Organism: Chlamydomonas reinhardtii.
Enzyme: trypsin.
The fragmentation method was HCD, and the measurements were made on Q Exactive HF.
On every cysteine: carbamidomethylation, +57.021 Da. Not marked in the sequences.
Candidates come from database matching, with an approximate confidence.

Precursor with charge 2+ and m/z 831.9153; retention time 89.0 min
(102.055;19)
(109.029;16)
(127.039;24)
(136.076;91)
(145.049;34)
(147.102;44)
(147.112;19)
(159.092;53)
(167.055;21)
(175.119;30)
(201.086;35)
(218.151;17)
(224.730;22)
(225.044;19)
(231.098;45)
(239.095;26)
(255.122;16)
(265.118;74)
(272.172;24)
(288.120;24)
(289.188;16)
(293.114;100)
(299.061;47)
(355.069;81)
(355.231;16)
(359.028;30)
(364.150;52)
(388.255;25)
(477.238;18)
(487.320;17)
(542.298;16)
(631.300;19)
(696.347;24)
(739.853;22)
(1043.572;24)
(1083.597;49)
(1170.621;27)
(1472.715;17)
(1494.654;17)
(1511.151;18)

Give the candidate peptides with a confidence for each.
YEAESPDEAALVVAAK, 0.99

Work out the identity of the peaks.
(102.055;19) E immonium
(109.029;16) none
(127.039;24) none
(136.076;91) Y immonium
(145.049;34) none
(147.102;44) none
(147.112;19) y1
(159.092;53) none
(167.055;21) none
(175.119;30) none
(201.086;35) none
(218.151;17) y2
(224.730;22) none
(225.044;19) none
(231.098;45) none
(239.095;26) none
(255.122;16) none
(265.118;74) a2
(272.172;24) none
(288.120;24) internal AES
(289.188;16) y3
(293.114;100) b2
(299.061;47) none
(355.069;81) none
(355.231;16) internal AALV
(359.028;30) none
(364.150;52) b3
(388.255;25) y4
(477.238;18) none
(487.320;17) y5
(542.298;16) y11^2
(631.300;19) none
(696.347;24) none
(739.853;22) none
(1043.572;24) none
(1083.597;49) y11
(1170.621;27) y12
(1472.715;17) none
(1494.654;17) none
(1511.151;18) none

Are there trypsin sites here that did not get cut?
Zero missed sites.